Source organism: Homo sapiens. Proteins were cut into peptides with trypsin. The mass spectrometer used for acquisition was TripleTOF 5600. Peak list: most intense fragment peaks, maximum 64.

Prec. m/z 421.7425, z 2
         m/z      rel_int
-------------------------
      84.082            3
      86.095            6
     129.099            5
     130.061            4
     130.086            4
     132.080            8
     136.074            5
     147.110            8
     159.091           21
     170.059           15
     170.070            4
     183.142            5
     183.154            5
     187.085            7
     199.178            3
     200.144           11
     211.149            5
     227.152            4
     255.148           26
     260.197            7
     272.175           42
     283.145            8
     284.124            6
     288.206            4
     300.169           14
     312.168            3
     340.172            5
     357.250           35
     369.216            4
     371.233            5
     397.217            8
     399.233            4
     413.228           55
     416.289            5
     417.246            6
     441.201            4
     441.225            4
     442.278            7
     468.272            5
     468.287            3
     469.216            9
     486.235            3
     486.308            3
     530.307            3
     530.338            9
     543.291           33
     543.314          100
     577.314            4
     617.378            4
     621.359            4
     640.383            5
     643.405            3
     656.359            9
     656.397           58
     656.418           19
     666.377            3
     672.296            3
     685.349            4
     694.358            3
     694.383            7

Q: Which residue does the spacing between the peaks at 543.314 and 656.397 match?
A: The separation is 113.083, consistent with leucine or isoleucine (L/I) at residue mass 113.084.

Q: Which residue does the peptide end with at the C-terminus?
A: It is lysine (K).

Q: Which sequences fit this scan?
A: WLGEPIK - almost certain, 98%

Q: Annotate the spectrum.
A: 260.197 (y2), 357.250 (y3), 543.314 (y5), 656.397 (y6), 300.169 (b2), 486.235 (b4), 130.086 (y1-NH3), 468.287 (y4-H2O), 272.175 (a2), 413.228 (parent-NH3^2), 284.124 (int(GEP)), 84.082 (imm(K-NH3)), 86.095 (imm(L/I)), 159.091 (imm(W))

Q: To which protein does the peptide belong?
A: Protein arginine N-methyltransferase 5 (PRMT5, O14744), residues 221 to 227.

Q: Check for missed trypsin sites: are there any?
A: There are none.

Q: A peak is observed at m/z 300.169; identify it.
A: The peak at m/z 300.169 is assigned to b2, which represents the first 2 residues (WL), charge 1+.